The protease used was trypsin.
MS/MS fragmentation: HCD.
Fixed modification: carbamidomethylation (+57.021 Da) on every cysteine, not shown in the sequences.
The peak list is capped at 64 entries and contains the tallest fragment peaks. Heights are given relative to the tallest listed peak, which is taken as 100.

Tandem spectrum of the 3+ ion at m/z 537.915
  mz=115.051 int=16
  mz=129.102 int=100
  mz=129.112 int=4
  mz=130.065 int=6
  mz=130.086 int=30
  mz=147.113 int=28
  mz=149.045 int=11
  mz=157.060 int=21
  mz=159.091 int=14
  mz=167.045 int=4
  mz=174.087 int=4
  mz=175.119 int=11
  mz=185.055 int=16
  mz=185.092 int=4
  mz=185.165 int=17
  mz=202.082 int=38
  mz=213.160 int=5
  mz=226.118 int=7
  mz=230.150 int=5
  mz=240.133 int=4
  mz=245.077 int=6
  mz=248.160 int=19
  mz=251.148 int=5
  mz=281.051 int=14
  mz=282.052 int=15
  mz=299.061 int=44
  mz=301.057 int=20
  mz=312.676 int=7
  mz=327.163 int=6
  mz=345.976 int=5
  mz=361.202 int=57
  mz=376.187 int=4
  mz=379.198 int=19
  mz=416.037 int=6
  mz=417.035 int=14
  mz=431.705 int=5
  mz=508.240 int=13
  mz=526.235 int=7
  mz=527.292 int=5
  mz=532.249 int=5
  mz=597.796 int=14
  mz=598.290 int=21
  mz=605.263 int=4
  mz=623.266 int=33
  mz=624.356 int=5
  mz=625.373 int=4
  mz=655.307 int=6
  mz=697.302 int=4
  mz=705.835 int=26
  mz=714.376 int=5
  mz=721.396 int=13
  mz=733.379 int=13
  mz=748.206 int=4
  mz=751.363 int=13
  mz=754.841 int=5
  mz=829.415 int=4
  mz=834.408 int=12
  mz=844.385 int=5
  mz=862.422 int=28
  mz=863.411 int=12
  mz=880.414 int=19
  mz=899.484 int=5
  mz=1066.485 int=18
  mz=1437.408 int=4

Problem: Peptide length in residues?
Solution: A total of 13 residues.

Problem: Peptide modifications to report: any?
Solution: No, none.

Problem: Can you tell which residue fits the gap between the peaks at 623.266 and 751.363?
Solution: The residue mass of lysine (K) is 128.095, which matches the gap of 128.097.

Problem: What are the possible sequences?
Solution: SNTDKWEKDEMTK
Posterior probability: 0.99

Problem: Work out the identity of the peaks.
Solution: y1 +K 147.113 | y2 +T 248.160 | y3 +M 379.198 | y4 +E 508.240 | y5 +D 623.266 | y6 +K 751.363 | y6^2+ 376.187 | y7 +E 880.414 | y8 +W 1066.485 | y9^2+ +K 597.796 | y10^2+ +D 655.307 | y11^2+ +T 705.835 | b2 +SN 202.082 | y1-18 129.102 | y1-17 130.086 | y2-18 230.150 | y5-18 605.263 | y7-18^2+ 431.705 | b2-17 185.055 | a2 174.087 | p-17^3+ 532.249 | immonium W 159.091

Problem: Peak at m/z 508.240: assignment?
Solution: m/z 508.240 is labelled y4, which refers to the last 4 residues (EMTK), charge 1+.

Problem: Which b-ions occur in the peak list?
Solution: b2.

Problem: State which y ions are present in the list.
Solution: y1, y2, y3, y4, y5, y6, y7, y8, y9, y10 and y11.